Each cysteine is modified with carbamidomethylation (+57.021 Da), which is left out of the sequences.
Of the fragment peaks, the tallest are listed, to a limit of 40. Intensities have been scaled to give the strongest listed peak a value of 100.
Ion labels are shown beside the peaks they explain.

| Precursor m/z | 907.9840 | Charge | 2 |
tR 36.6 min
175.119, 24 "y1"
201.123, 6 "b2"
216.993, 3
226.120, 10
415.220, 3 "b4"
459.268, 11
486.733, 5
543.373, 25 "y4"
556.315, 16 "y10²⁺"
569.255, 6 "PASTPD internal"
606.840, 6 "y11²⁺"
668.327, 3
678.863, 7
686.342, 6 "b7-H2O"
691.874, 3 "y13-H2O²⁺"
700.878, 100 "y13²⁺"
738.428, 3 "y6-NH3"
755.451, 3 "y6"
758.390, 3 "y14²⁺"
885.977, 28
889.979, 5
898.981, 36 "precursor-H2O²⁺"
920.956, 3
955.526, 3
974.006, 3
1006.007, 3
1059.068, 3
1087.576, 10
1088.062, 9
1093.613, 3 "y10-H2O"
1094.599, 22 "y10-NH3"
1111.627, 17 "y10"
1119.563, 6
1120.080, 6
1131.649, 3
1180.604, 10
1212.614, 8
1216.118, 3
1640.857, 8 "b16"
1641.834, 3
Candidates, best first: {"LSVDSTTPASTPDVLRR": "very high, 99%"}
Molecular formula: C76H131N23O28
Monoisotopic mass: 1813.9534 Da
Cleavages seen: 8 of 16
From protein: HTH cro/C1-type domain-containing protein (FRAAL5620, Q0RE59)
Organism: Frankia alni
Observed mass: 1813.953 Da
Residues whose order the peaks leave open: L1-S2, S5-T6, P8-T11, P12-D13, V14-R16

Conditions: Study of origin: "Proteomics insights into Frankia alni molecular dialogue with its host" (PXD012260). The sample material stems from Frankia alni ACN14a. Conditions of this sample: strain: ACN14a. The protease used was trypsin. The measurements were made on Q Exactive.